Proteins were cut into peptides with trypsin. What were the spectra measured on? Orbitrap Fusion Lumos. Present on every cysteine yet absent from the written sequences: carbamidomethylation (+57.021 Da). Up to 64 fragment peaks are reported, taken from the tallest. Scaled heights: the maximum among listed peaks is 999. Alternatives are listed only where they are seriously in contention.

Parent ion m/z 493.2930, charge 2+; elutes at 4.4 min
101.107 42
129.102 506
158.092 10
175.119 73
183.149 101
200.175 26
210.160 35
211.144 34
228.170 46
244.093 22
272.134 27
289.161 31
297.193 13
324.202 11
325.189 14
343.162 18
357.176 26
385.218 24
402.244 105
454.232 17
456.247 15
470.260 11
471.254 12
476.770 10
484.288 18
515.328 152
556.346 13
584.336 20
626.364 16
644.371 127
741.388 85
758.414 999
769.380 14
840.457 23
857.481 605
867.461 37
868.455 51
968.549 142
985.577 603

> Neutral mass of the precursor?
984.571 Da, found by subtracting 1.00728 from the m/z and multiplying the difference by 2.

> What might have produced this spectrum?
KVNEILNR (0.99)

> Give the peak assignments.
- y1, 175.119
- y2, 289.161
- y3, 402.244
- y4, 515.328
- y5, 644.371
- y6, 758.414
- y7, 857.481
- b2, 228.170
- b4, 471.254
- b5, 584.336
- y1-17, 158.092
- y2-17, 272.134
- y3-17, 385.218
- y5-18, 626.364
- y6-17, 741.388
- y7-17, 840.457
- b2-18, 210.160
- b2-17, 211.144
- b3-18, 324.202
- b3-17, 325.189
- b4-17, 454.232
- a1, 101.107
- a2, 200.175
- a5, 556.346
- parent-18^2, 484.288
- parent, 985.577
- int NE, 244.093
- int VNE, 343.162
- int NEI, 357.176
- int VNEI, 456.247
- int NEIL, 470.260

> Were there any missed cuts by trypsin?
Yes; the enzyme missed 1, after K1.

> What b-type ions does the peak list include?
b2, b4 and b5.

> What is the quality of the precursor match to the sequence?
We calculate m/z 493.2931, so the error is -0.2 ppm.

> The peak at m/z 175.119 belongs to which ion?
The ion observed at m/z 175.119 is y1. It represents the last residue (R), charge 1+.